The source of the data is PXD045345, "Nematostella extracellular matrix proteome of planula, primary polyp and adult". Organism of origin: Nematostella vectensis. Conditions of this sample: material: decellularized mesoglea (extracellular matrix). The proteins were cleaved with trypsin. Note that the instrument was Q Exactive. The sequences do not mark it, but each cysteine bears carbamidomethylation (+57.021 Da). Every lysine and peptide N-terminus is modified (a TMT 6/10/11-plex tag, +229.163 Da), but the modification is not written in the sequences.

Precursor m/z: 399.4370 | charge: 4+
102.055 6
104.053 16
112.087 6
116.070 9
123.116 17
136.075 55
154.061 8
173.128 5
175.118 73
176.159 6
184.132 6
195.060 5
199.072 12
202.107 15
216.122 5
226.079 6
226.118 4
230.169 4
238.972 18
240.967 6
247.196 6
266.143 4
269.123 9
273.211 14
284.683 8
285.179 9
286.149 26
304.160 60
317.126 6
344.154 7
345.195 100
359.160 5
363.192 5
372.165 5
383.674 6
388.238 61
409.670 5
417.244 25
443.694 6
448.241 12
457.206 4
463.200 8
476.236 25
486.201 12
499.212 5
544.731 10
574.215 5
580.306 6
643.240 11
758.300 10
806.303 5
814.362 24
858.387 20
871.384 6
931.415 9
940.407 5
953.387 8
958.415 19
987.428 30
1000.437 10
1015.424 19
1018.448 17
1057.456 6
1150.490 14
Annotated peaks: y1 +R = 175.118; y2 +E = 304.160; y3 +I = 417.244; y4 +Y = 580.306; y6++ +AE[Cation:Ca] = 409.670; y7 +L = 931.415; y8 +S = 1018.448; b1 +D = 345.195; b2 +M = 476.236; b7 = 1015.424; y2-H2O = 286.149; y7-H2O++ = 457.206; y8-H2O = 1000.437; a2 = 448.241; a7 = 987.428; immonium E = 102.055; immonium M = 104.053; immonium R-NH3 = 112.087; immonium Y = 136.075; tag ion = 230.169
Best candidate: DMTSLAEYIER, carrying a calcium ion in place of two protons (+37.947 Da) at an undetermined site
Probability: 90%
Measured neutral mass: 1593.719 Da